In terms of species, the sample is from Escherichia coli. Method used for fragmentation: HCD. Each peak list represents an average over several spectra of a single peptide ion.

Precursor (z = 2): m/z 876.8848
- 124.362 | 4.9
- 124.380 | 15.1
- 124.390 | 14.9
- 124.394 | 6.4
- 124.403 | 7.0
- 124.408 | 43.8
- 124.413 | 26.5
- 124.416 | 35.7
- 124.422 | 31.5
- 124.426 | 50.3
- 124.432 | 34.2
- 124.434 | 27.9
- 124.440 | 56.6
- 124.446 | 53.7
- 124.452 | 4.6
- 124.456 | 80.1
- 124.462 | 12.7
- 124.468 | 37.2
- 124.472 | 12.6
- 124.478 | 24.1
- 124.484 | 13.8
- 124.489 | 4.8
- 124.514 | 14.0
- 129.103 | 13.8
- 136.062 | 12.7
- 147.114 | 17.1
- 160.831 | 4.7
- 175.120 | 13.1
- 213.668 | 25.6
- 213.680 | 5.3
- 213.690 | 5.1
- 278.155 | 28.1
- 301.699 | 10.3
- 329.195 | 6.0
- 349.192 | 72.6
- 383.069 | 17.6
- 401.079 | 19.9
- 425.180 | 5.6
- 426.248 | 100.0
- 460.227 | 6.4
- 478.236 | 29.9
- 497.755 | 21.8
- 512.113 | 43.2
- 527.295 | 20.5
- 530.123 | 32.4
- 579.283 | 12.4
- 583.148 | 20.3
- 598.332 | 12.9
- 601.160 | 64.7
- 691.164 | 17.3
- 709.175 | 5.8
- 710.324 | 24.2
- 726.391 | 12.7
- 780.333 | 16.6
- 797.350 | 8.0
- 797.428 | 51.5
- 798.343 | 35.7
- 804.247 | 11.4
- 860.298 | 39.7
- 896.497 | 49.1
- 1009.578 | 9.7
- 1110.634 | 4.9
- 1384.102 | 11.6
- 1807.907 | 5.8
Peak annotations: y4 = 426.248; y8 = 797.428; y9 = 896.497; y5 = 527.295; y1 = 175.120; y6 = 598.332; y7 = 726.391; y10 = 1009.578; y3 = 329.195; y11 = 1110.634
Peptide call: MS[Phospho]DNDTIVAQATPPGR, fair, 80%; or MSDNDT[Phospho]IVAQATPPGR, speculative, 15%
Source protein: tRNA modification GTPase MnmE (mnmE, P25522)
Protein positions: 1-16